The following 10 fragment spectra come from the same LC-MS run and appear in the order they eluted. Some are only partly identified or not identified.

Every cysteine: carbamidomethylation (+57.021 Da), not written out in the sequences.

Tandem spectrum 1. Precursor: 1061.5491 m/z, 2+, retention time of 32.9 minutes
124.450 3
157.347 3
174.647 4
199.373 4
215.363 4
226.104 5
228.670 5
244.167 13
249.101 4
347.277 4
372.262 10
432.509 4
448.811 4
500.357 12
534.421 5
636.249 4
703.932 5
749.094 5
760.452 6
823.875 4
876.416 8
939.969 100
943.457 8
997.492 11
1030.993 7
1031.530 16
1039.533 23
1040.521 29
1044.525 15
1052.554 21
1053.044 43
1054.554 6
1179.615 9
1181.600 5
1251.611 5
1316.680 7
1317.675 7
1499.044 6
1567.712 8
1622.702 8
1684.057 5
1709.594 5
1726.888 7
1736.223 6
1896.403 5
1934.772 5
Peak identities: none made
Putative IDs: none found

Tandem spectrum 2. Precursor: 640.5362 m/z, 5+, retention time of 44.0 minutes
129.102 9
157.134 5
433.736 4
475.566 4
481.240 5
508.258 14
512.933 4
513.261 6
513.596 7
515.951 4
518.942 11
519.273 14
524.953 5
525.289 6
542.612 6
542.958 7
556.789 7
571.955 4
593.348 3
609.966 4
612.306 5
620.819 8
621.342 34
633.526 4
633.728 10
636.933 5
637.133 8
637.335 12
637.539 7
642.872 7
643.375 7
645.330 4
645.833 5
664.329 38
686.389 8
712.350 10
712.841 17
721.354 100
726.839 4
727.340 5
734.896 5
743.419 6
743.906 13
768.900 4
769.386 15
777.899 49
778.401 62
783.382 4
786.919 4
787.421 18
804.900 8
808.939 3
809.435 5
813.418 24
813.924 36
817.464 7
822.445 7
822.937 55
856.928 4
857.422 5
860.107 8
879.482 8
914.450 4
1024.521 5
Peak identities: 129.102 (y1-H2O) | 481.240 (y12+++) | 508.258 (b4) | 518.942 (y13+++) | 519.273 (y13+++ iso1) | 525.289 (b14+++) | 542.612 (y14+++) | 556.789 (y9++) | 593.348 (a5) | 609.966 (y16+++) | 612.306 (y10-NH3++) | 620.819 (y10++) | 621.342 (b5) | 636.933 (precursor-H2O^5) | 637.133 (precursor-NH3^5) | 637.335 (precursor-NH3^5 iso1) | 637.539 (precursor-NH3^5 iso2) | 642.872 (b11++) | 643.375 (b11++ iso1) | 664.329 (y11++) | 686.389 (b12++) | 712.350 (y12-H2O++) | 712.841 (y12-NH3++) | 721.354 (y12++) | 734.896 (b13-H2O++) | 743.906 (b13++) | 768.900 (y13-H2O++) | 769.386 (y13-NH3++) | 777.899 (y13++) | 778.401 (b14-H2O++) | 787.421 (b14++) | 804.900 (y14-NH3++) | 813.418 (y14++) | 813.924 (b15-H2O++) | 817.464 (b7) | 822.937 (b15++) | 856.928 (y15++) | 857.422 (y15++ iso1) | 860.107 (y23+++) | 879.482 (b16++) | 914.450 (y16++)
Putative IDs:
* KTMFLPVKPLESN(+0.98)SALNSQNEHTEVQKK (prob. 90%)
Formula: C139H228N38O46S
Intensity explained: 85%
Bond coverage: 12 of 27
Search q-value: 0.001
Stretches of unproven order: K1-F4, P6-V7, K8-E11, N20-K28

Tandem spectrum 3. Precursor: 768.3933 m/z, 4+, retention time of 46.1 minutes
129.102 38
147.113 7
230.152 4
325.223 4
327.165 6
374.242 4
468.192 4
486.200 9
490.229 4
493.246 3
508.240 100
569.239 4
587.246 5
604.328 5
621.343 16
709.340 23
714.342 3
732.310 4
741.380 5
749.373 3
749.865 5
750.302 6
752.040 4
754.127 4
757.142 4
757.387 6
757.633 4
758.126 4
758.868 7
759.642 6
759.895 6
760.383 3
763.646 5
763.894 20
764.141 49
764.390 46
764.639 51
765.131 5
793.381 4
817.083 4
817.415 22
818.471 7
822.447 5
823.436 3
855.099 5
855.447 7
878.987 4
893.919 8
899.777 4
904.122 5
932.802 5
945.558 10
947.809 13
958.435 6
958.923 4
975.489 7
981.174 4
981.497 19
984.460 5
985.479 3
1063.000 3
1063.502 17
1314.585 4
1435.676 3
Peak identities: 129.102 (y1-H2O) | 147.113 (y1) | 230.152 (b2) | 325.223 (int. PVK) | 374.242 (y3) | 493.246 (int. TMFL) | 604.328 (y5) | 621.343 (b5) | 709.340 (y19+++) | 714.342 (y12++) | 741.380 (y6) | 749.865 (y13++) | 752.040 (y20+++) | 763.894 (precursor-H2O++++) | 764.141 (precursor-NH3++++) | 764.390 (precursor-NH3++++ iso1) | 764.639 (precursor-NH3++++ iso2) | 793.381 (y14++) | 817.415 (y22+++) | 822.447 (b15++) | 855.099 (y23+++) | 878.987 (b16++) | 893.919 (y16++) | 899.777 (b24+++) | 904.122 (y24+++) | 932.802 (b25+++) | 945.558 (b8) | 947.809 (y25+++) | 958.435 (y17++) | 975.489 (b26+++) | 981.497 (y26+++) | 984.460 (y8) | 1063.502 (y19++) | 1314.585 (y11)
Putative IDs:
* KTMFLPVKPLESNSALNSQ(+0.98)NEHTEVQK (prob. 50%)
* KTMFLPVKPLESNSALN(+0.98)SQNEHTEVQK (prob. 40%)
* KTMFLPVKPLESNSALNSQN(+0.98)EHTEVQK (prob. 10%)

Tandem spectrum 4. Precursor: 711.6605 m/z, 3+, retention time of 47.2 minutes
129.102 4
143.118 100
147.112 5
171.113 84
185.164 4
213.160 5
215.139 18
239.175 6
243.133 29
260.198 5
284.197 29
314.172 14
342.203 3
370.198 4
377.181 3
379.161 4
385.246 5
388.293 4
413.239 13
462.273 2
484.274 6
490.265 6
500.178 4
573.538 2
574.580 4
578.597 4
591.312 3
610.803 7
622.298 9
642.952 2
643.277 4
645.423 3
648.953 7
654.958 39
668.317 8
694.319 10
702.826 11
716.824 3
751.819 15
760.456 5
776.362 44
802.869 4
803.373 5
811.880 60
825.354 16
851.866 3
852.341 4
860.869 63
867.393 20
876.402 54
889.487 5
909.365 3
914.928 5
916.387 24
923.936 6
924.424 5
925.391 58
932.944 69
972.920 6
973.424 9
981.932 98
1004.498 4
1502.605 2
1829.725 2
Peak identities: 129.102 (y1-H2O) | 143.118 (a2) | 147.112 (y1) | 171.113 (b2) | 185.164 (int. VL-CO) | 213.160 (int. VL) | 215.139 (int. LE-CO) | 243.133 (int. LE) | 260.198 (y2) | 284.197 (b3) | 314.172 (int. LEA) | 342.203 (int. VLE) | 385.246 (a4) | 388.293 (y3) | 413.239 (b4) | 484.274 (b5) | 610.803 (y10++) | 645.423 (y5) | 654.958 (y16+++) | 668.317 (y11++) | 702.826 (y12-H3PO4++) | 751.819 (y12++) | 760.456 (y6) | 776.362 (y13-H3PO4++) | 811.880 (y14-H3PO4++) | 825.354 (y13++) | 851.866 (y14-H2O++) | 860.869 (y14++) | 876.402 (y15-H3PO4++) | 916.387 (y15-H2O++) | 925.391 (y15++) | 932.944 (y16-H3PO4++) | 972.920 (y16-H2O++) | 973.424 (y16-NH3++) | 981.932 (y16++)
Putative IDs:
* AVLEAFS(+79.97)DSEDEDEKKLK (prob. 99%)
Formula: C88H142N21O38P
Intensity explained: 86%
Bond coverage: 12 of 17
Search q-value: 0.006
Stretches of unproven order: A1-V2, S9-E12, E14-K15

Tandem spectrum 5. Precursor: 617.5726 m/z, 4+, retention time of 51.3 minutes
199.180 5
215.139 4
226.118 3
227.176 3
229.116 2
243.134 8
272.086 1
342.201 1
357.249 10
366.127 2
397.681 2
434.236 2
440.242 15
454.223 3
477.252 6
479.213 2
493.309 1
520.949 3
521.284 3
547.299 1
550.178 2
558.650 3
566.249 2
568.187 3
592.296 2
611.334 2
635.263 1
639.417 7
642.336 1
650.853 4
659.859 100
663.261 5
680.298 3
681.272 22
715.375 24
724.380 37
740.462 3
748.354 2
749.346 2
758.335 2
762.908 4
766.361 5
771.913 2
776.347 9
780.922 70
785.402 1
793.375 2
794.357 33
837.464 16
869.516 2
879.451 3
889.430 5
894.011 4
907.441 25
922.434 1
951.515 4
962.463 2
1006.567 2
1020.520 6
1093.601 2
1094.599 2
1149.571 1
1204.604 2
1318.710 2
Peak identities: 199.180 (int. LL-CO) | 215.139 (int. IE-CO) | 226.118 (int. PQ) | 227.176 (int. LL) | 229.116 (b2) | 243.134 (int. IE) | 342.201 (int. DLL) | 357.249 (y3) | 366.127 (int. SYD) | 440.242 (y12+++) | 479.213 (int. SYDL) | 520.949 (y14+++) | 521.284 (y14+++ iso1) | 547.299 (y10++) | 558.650 (y15+++) | 566.249 (b5) | 611.334 (y11++) | 639.417 (y6) | 650.853 (y12-H2O++) | 659.859 (y12++) | 663.261 (b6-H2O) | 680.298 (int. PQSHET) | 681.272 (b6) | 715.375 (y13-H2O++) | 724.380 (y13++) | 740.462 (y7) | 766.361 (a7) | 771.913 (y14-H2O++) | 776.347 (b7-H2O) | 780.922 (y14++) | 785.402 (y21+++) | 794.357 (b7) | 837.464 (y15++) | 869.516 (y8) | 879.451 (a8) | 889.430 (b8-H2O) | 894.011 (y16++) | 907.441 (b8) | 951.515 (y17++) | 1006.567 (y9) | 1020.520 (b9) | 1093.601 (y10) | 1094.599 (y10 iso1) | 1149.571 (b10) | 1318.710 (y12)
Putative IDs:
* LN(+0.98)SSYDLLIEPQSHETPGKPLK (prob. 95%)
Formula: C110H175N27O37
Intensity explained: 92%
Bond coverage: 15 of 21
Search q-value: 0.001
Stretches of unproven order: S3-Y5, P17-K19, P20-K22

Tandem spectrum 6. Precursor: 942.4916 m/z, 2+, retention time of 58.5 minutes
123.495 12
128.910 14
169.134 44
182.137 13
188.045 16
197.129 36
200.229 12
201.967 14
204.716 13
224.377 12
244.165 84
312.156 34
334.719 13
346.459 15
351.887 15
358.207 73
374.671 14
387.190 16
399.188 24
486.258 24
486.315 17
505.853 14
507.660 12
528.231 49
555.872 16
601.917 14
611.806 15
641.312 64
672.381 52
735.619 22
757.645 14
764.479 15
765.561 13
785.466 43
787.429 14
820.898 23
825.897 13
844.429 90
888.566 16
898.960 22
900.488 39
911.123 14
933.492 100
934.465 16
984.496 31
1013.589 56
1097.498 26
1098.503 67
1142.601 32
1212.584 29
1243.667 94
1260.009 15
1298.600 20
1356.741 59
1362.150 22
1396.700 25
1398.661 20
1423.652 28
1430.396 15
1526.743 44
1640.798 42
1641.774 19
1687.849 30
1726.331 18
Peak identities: 169.134 (a2) | 197.129 (b2) | 244.165 (y2) | 312.156 (b3) | 358.207 (y3) | 399.188 (b4) | 528.231 (b5) | 641.312 (b6) | 672.381 (y5) | 785.466 (y6) | 820.898 (b14++) | 844.429 (y14++) | 900.488 (y7) | 933.492 (precursor-H2O++) | 984.496 (b9) | 1013.589 (y8) | 1142.601 (y9) | 1212.584 (b11) | 1243.667 (y10) | 1356.741 (y11) | 1398.661 (b12) | 1640.798 (b14) | 1687.849 (y14)
Putative IDs:
* PVDSELTELDIWKNPK (prob. 99%)
Formula: C85H134N20O28
Intensity explained: 60%
Bond coverage: 13 of 15
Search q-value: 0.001
Stretches of unproven order: P1-V2, P15-K16

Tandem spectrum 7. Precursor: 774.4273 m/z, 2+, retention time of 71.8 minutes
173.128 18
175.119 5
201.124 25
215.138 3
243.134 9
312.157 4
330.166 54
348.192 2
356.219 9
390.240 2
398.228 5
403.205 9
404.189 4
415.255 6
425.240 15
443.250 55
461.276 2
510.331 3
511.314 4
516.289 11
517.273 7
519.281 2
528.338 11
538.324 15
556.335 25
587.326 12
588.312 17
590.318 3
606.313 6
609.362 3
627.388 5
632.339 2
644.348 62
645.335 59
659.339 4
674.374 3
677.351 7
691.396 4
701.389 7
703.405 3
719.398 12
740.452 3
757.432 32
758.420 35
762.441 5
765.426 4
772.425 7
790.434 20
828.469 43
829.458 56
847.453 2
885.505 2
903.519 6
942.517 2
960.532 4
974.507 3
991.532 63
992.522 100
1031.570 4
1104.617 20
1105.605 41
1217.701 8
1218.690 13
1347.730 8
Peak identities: 173.128 (a2) | 175.119 (y1) | 201.124 (b2) | 215.138 (int. LE-CO) | 243.134 (int. LE) | 312.157 (b3-H2O) | 330.166 (b3) | 348.192 (int. LYA) | 356.219 (int. LEL) | 390.240 (int. LLY) | 404.189 (y3) | 415.255 (a4) | 425.240 (b4-H2O) | 443.250 (b4) | 461.276 (int. LLYA) | 517.273 (y4) | 519.281 (int. ELLY) | 528.338 (a5) | 538.324 (b5-H2O) | 556.335 (b5) | 588.312 (y5) | 645.335 (y6) | 674.374 (y12++) | 701.389 (b6-H2O) | 719.398 (b6) | 758.420 (y7) | 762.441 (a7) | 765.426 (precursor-H2O++) | 772.425 (b7-H2O) | 790.434 (b7) | 829.458 (y8) | 885.505 (b8-H2O) | 903.519 (b8) | 960.532 (b9) | 992.522 (y9) | 1031.570 (b10) | 1105.605 (y10) | 1218.690 (y11) | 1347.730 (y12)
Putative IDs:
* SLELLYALGALNN(+0.98)R (prob. 75%)
* SLELLYALGALN(+0.98)NR (prob. 20%)

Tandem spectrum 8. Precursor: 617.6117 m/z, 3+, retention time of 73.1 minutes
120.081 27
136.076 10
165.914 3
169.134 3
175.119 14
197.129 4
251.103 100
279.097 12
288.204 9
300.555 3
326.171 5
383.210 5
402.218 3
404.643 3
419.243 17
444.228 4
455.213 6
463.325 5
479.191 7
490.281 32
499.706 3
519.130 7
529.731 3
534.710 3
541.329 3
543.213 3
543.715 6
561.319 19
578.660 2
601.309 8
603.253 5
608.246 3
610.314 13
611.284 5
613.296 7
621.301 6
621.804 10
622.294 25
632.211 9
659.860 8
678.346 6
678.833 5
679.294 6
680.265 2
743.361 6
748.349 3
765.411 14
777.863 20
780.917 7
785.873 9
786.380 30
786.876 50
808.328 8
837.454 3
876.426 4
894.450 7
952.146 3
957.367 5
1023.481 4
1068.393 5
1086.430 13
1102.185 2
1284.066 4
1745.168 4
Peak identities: 120.081 (imm F) | 136.076 (imm Y) | 169.134 (int. PV-CO) | 175.119 (y1) | 197.129 (int. PV) | 251.103 (a2) | 279.097 (b2) | 288.204 (y2) | 326.171 (int. PVE) | 383.210 (y7++) | 402.218 (y3-NH3) | 419.243 (y3) | 455.213 (int. PVEE) | 490.281 (y4) | 519.130 (b4) | 561.319 (y5) | 601.309 (y6-NH3) | 610.314 (y11++) | 632.211 (b5) | 743.361 (y13++) | 765.411 (y7) | 777.863 (y14-H2O++) | 786.876 (y14++) | 876.426 (y8-H2O) | 894.450 (y8) | 957.367 (b8) | 1023.481 (y9) | 1068.393 (b9-H2O) | 1086.430 (b9)
Putative IDs:
* DYSEIPVEEFGAAMLR + an aluminium ion in place of three protons (+23.958 Da) (site open) (prob. 90%)

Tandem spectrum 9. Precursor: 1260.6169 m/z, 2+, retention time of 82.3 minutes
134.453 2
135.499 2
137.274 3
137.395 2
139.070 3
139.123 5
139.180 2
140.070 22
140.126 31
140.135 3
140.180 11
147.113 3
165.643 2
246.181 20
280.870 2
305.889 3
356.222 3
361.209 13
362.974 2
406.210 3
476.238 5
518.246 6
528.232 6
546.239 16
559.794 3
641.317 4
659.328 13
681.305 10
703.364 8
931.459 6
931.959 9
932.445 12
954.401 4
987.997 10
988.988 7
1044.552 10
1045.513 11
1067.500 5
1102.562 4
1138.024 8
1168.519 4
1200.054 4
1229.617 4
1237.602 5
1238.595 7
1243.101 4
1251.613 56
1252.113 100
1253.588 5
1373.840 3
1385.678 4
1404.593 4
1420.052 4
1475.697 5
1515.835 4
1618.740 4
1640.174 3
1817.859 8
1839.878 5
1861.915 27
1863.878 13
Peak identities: 147.113 (y1) | 246.181 (y2) | 361.209 (y3) | 476.238 (y4) | 518.246 (a5) | 528.232 (b5-H2O) | 546.239 (b5) | 641.317 (b6-H2O) | 659.328 (b6) | 703.364 (y6) | 931.459 (y16++) | 931.959 (y16++ iso1) | 932.445 (y8) | 987.997 (y17++) | 1044.552 (y18++) | 1045.513 (y9) | 1251.613 (precursor-H2O++) | 1252.113 (precursor-NH3++) | 1475.697 (b13) | 1817.859 (b16) | 1861.915 (y16)
Putative IDs:
* ESTDILPEEVQLVLNDLNDDVK and a sodium ion in place of a proton (+21.982 Da), position not fixed by the fragments (prob. 40%)

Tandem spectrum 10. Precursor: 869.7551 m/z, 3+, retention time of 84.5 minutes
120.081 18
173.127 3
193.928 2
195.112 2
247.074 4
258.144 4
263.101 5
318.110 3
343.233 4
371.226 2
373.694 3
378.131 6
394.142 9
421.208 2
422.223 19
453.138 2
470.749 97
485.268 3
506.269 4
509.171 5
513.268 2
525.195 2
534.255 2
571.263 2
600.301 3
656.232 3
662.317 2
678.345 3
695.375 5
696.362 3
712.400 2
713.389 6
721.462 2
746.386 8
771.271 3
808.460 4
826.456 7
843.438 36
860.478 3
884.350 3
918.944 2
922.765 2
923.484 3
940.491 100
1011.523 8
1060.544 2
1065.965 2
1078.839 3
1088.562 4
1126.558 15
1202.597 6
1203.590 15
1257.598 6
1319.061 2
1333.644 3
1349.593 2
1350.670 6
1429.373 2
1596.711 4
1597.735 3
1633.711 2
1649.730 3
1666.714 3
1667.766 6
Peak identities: 120.081 (imm F) | 173.127 (a2) | 195.112 (int. PP) | 247.074 (int. MD) | 258.144 (b3) | 263.101 (int. DF) | 318.110 (int. MDA) | 343.233 (a4) | 371.226 (b4) | 373.694 (y6++) | 378.131 (int. DFD) | 394.142 (int. DFM) | 421.208 (int. PPPE) | 422.223 (y7++) | 470.749 (y8++) | 485.268 (b5) | 506.269 (y9++) | 509.171 (int. DFMD) | 525.195 (int. DFDF) | 600.301 (b6) | 695.375 (b7-H2O) | 696.362 (b7-NH3) | 713.389 (b7) | 746.386 (y6) | 808.460 (b8-H2O) | 826.456 (b8) | 843.438 (y7) | 923.484 (b9-H2O) | 940.491 (y8) | 1011.523 (y9) | 1088.562 (b10) | 1126.558 (y10) | 1203.590 (b11) | 1257.598 (y11) | 1333.644 (b12-NH3) | 1350.670 (b12) | 1596.711 (b14) | 1649.730 (b15-H2O) | 1667.766 (b15)
Putative IDs:
* SLGINN(+0.98)LLDFDFMDAPPPETLMR (prob. 85%)
* SLGIN(+0.98)NLLDFDFMDAPPPETLMR (prob. 15%)
Formula: C116H179N27O37S2
Intensity explained: 88%
Bond coverage: 14 of 22
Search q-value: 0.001
Stretches of unproven order: S1-G3, D9-F10, P18-R23

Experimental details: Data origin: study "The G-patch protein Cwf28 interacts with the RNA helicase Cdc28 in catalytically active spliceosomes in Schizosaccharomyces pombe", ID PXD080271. Sample: Schizosaccharomyces pombe. The study asks which proteins associate with the essential fission yeast G-patch protein Cwf28, to place it within the spliceosome. Native Cwf28-containing complexes were isolated by tandem affinity purification from a TAP-tagged strain and identified by LC-MS/MS. Two biological replicates were each measured in technical duplicate, with no control pulldown. Sample details: strain: h- cwf28-TAP::KanMX4; genotype: Cwf28 C-terminally TAP-tagged; material: tandem affinity purification eluate from cells; treatment: bait: Cwf28-TAP; medium: YE + 5S, 32 °C; extract: tandem affinity purification, tryptic digest. Protease used: trypsin. The peptide ions were fragmented by HCD; the mass spectrometer was LTQ Orbitrap Elite.